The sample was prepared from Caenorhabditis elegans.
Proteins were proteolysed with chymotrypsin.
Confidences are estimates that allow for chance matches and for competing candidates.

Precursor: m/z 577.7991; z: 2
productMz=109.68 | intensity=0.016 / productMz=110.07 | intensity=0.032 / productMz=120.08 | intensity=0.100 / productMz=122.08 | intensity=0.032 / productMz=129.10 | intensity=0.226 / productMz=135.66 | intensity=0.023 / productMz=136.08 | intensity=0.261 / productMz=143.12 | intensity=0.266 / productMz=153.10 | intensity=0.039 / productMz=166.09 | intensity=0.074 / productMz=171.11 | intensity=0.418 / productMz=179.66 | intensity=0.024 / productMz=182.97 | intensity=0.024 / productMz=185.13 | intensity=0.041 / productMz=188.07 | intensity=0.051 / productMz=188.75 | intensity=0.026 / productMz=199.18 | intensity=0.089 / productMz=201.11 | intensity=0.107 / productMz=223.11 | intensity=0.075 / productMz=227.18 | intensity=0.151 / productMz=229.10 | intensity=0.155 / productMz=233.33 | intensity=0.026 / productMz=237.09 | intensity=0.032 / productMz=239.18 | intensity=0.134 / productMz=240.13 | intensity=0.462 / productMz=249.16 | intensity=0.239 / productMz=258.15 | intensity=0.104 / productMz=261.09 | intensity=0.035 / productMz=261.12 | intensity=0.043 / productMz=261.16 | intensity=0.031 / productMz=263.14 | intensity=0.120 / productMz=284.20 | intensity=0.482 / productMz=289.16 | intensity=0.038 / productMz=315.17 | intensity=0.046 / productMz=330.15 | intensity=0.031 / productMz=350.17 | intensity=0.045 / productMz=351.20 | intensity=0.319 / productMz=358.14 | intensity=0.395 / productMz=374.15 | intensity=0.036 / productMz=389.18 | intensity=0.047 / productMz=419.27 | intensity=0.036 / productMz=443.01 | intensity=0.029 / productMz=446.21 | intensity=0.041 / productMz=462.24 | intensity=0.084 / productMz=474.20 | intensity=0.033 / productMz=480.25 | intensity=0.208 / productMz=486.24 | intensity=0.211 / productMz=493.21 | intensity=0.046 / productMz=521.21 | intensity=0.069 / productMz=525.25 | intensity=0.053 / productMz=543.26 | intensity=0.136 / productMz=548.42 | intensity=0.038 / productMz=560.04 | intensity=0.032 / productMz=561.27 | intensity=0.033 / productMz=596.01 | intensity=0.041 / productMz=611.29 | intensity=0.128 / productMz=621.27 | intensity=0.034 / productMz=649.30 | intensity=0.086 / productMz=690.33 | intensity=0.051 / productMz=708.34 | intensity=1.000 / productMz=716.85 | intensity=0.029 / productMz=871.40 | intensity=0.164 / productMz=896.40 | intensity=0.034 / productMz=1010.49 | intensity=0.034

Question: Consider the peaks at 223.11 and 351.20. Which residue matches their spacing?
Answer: The match is lysine (K): gap 128.09, residue mass 128.09.

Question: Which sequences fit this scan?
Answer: GLLYPMEKGF
Posterior probability: 0.99
Lower-ranked matches: n/a

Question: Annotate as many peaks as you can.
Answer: 120.08 is imm. F; 136.08 is imm. Y; 143.12 is a2; 153.10 is b2-H2O; 166.09 is y1; 171.11 is b2; 199.18 is int LL-CO; 201.11 is int PM-CO; 223.11 is y2; 227.18 is int LL; 229.10 is int PM; 240.13 is int EK-H2O; 258.15 is int EK; 261.09 is int ME; 261.12 is int YP; 284.20 is b3; 315.17 is int EKG; 351.20 is y3; 358.14 is int PME; 389.18 is int MEK; 446.21 is int MEKG; 462.24 is y4-H2O; 480.25 is y4; 486.24 is int PMEK; 521.21 is int YPME; 543.26 is int PMEKG; 611.29 is y5; 690.33 is y6-H2O; 708.34 is y6; 871.40 is y7

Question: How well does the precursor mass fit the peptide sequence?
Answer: The theoretical value, m/z 577.7994, yields a relative error of -0.5 ppm.

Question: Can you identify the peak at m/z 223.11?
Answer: Peak m/z 223.11 -> y2: the last 2 residues (GF), charge 1+.

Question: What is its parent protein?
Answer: FACT complex subunit SSRP1-A (hmg-4, P41848), residues 350 to 359 (other genes whose proteins hold it: 1).

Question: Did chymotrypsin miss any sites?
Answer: The enzyme failed to cut after L2 and L3, giving a count of 2.